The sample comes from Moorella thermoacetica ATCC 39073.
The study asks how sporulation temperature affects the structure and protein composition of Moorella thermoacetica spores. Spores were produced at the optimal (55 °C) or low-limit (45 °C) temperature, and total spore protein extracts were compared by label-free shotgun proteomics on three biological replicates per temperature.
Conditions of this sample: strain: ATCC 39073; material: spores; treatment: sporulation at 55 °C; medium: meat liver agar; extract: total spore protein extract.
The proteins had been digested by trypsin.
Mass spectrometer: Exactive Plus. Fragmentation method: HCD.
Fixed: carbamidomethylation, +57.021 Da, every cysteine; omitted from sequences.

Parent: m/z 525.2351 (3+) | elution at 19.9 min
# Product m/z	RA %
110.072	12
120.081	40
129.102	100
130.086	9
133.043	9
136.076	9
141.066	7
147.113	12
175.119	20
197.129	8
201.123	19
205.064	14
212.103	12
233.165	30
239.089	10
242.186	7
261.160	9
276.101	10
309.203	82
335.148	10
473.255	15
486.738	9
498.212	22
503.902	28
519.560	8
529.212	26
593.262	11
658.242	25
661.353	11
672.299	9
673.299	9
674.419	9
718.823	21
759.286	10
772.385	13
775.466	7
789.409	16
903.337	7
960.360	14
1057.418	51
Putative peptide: M[Oxidation]GAIKPGGSTCYCR
Confidence in the match: 99%
Competing matches: none found
Modifications: oxidation on M1
Error: -0.8 ppm
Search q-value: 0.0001
Precursor neutral mass: 1572.683 Da
Order taken from the database: M1-G2, G8-S9
Fragment ions:
133.04 imm(C(cam))
136.08 imm(Y)
141.07 b2-CH4SO
175.12 y1
205.06 b2
212.10 b3-CH4SO
276.10 b3
335.15 y2
498.21 y3
503.90 parent-CH4SO+++
519.56 parent-NH3+++
529.21 y9++
593.26 y10++
658.24 y4
759.29 y5
903.34 y7
960.36 y8
1057.42 y9